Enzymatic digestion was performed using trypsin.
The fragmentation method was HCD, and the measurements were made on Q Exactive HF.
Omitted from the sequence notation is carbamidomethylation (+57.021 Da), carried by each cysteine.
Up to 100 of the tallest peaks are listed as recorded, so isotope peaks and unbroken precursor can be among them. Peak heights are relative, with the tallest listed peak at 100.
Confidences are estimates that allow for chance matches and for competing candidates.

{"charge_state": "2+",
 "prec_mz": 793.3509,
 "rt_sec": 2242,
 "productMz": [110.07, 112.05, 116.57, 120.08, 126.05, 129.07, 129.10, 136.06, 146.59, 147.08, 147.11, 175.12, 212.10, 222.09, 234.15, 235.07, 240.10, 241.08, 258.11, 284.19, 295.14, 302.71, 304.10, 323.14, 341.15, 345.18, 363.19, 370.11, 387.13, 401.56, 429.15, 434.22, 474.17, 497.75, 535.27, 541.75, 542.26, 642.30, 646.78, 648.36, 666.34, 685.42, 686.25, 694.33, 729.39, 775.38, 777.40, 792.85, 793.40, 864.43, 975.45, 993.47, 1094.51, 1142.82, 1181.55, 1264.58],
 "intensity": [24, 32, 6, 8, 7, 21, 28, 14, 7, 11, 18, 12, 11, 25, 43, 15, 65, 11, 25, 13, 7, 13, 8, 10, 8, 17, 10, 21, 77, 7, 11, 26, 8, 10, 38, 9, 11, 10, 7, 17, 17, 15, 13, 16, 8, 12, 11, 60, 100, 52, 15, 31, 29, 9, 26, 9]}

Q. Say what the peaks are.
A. 129.10 y1-H2O+; 147.11 y1+; 234.15 y2+; 235.07 int. M[Oxidation]S; 240.10 b2-H2O+; 241.08 b2-NH3+; 258.11 b2+; 341.15 b3-CH4SO+; 345.18 y3-H2O+; 363.19 y3+; 387.13 b3-H2O+; 434.22 y4+; 474.17 b4-H2O+; 535.27 y5+; 648.36 y6+; 777.40 y7+; 864.43 y8+; 975.45 y9-H2O+; 993.47 y9+; 1094.51 y10+; 1181.55 y11+; 1264.58 y12-CH4SO+

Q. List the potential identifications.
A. EQM[Oxidation]STESELTAESK (0.99)

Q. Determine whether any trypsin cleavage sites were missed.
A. Zero.

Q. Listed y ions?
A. y1, y2, y3, y4, y5, y6, y7, y8, y9, y10 and y11.

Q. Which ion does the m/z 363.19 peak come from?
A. That peak, m/z 363.19, is y3+: the last 3 residues (ESK), charge 1+.

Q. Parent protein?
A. CHK kinase-like domain-containing protein (CELE_F59B1.10, Q8IA57, Caenorhabditis elegans), residues 31 to 44; number of other genes with the same peptide: 1.